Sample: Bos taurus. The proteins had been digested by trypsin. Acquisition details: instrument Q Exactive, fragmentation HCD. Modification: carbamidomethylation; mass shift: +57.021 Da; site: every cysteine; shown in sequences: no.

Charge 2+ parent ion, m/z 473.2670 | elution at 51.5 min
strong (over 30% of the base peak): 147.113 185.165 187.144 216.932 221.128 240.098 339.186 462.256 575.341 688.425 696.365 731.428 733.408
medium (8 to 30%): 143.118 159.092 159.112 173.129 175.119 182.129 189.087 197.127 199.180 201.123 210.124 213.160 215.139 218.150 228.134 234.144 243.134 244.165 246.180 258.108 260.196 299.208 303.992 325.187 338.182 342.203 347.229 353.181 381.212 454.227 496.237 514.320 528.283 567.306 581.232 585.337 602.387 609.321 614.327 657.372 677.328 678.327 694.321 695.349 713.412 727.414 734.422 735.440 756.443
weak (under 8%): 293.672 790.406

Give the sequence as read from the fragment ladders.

The precursor's neutral mass is 944.519 Da, given m/z 473.2670 and charge 2+.

y-ion series, C-terminus onward, starting at 19.018 (water plus a proton):
y1 147.113: +128.095 = K
y2 234.144: +87.031 = S
y3 347.229: +113.085 = L/I
y4 462.256: +115.027 = D
y5 575.341: +113.085 = L/I
y6 688.425: +113.084 = L/I
From: last y ion; to: whole peptide (MH+); difference: 257.10 = tentatively A + W, or C(+57.02) + P, or E + Q, order unknown

From these steps alone: <gap 257.10>LLDLSK. L is written for L/I.

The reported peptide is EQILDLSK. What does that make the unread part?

257.10: EQ, 257.101 by calculation
Total: 944.518 Da calculated, 944.519 Da from the precursor.

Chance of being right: 0.99
Interpreted peaks: 147.113 [y1] | 234.144 [y2] | 240.098 [b2-H2O] | 258.108 [b2] | 342.203 [internal-ILD] | 347.229 [y3] | 353.181 [b3-H2O] | 462.256 [y4] | 575.341 [y5] | 688.425 [y6]